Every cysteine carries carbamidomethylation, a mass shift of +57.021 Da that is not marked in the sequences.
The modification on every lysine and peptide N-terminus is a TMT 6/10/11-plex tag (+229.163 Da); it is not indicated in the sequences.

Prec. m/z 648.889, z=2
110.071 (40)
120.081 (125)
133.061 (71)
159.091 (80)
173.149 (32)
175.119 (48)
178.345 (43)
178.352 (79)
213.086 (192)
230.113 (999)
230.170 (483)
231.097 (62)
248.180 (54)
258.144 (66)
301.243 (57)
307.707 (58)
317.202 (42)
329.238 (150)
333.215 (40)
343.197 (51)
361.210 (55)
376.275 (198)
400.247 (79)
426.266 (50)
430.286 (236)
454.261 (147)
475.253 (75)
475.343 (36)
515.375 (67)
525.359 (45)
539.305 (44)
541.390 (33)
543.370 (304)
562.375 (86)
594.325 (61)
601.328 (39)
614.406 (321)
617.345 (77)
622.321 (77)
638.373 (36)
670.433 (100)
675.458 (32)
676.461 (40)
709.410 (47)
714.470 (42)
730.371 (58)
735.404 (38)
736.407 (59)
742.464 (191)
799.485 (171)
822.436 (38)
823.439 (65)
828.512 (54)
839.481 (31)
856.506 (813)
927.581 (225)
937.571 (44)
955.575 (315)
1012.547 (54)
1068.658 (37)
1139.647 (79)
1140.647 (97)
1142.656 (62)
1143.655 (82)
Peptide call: MNFISVK
Match confidence: 90%
Mods: only the fixed ones; Formula: C54[13C]8H103N11[15N]2O14S; Bonds covered: 6 of 6; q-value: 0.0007; Observed mass: 1295.763 Da
Identified fragments: {"120.081": "imm. F", "230.170": "cleaved tag", "333.215": "a(1)", "361.210": "b(1)", "376.275": "y(1)", "475.253": "b(2)", "475.343": "y(2)", "562.375": "y(3)", "594.325": "a(3)", "622.321": "b(3)", "675.458": "y(4)", "735.404": "b(4)", "822.436": "b(5)"}

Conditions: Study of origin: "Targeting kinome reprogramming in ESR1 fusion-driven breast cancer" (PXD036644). Species in the dataset: Homo sapiens and Mus musculus. The study profiles proteome, phosphoproteome and enriched kinome of estrogen receptor-positive breast cancer patient-derived xenograft tumors, including ESR1 fusion-driven models, to find kinase reprogramming that could be targeted. Tumors were compared in multiplexed TMT experiments with deep fractionation and by targeted kinobead assays. Recorded for this sample: material: patient-derived xenograft tumor; clinical group: ER-positive breast cancer; fraction: 05. Digestion of the proteins employed trypsin. The spectra come from LTQ Orbitrap, and fragmentation was by HCD.